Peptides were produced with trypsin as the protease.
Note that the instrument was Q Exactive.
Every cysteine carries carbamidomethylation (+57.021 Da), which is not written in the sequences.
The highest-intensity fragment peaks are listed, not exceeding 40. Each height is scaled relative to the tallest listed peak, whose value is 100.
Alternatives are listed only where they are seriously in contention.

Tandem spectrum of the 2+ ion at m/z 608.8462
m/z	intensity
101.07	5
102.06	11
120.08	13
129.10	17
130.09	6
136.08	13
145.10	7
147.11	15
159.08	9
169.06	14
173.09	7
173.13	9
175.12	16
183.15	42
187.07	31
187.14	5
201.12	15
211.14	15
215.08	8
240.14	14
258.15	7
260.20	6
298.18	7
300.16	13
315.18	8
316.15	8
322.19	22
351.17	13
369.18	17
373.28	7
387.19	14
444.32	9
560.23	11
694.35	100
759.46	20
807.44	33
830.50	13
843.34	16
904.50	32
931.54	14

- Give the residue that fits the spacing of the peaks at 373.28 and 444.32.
  The interval measures 71.04 and matches alanine (A), residue mass 71.04.

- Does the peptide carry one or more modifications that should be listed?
  No, none.

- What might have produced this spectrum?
  EGVTASLDALIK
Probability correct: 0.99

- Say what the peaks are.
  {"a1": 102.06, "y1-H2O": 129.10, "y1-NH3": 130.09, "y1": 147.11, "a2": 159.08, "b2-H2O": 169.06, "b2": 187.07, "a3": 258.15, "y2": 260.20, "internal-LDA": 300.16, "internal-SLD": 316.15, "b4-H2O": 369.18, "y3": 373.28, "b4": 387.19, "y4": 444.32, "y7": 759.46, "y8": 830.50, "y9": 931.54}

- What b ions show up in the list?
  b2 and b4.

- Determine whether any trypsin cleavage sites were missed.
  Count: 0.

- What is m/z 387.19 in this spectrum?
  m/z 387.19 represents b4, namely the first 4 residues (EGVT), charge 1+.